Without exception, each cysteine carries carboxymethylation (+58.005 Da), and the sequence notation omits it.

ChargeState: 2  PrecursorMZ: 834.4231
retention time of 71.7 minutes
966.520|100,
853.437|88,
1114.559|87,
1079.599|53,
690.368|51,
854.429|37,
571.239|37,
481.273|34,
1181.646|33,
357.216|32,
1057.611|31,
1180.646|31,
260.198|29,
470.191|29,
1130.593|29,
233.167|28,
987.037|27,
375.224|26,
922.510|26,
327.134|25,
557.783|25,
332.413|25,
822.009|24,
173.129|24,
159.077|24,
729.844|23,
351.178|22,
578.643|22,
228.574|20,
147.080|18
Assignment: AGTEETILYSDIDLK
Estimated probability: 99%
Modifications: none; Calculated monoisotopic mass: 1666.8301 Da; Explained intensity: 50%; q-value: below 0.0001; Protein: Omega-amidase NIT2 (Nit2, Q9JHW2); Position in protein: 235-249; Organism: Mus musculus; Neutral mass: 1666.832 Da; Stretches of unproven order: A1-E5, S10-I12, L14-K15
What each peak is: 159.077 -> int GT, 260.198 -> y2+, 357.216 -> y3-H2O+, 375.224 -> y3+, 470.191 -> b5-H2O+, 571.239 -> b6-H2O+, 690.368 -> y6+, 853.437 -> y7+, 966.520 -> y8+, 1079.599 -> y9+, 1180.646 -> y10+, 1181.646 -> y10+ isotope

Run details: Organism: Mus musculus. Conditions of this sample: material: CD4+ T cells. Enzyme: trypsin. MS instrument: Orbitrap Fusion.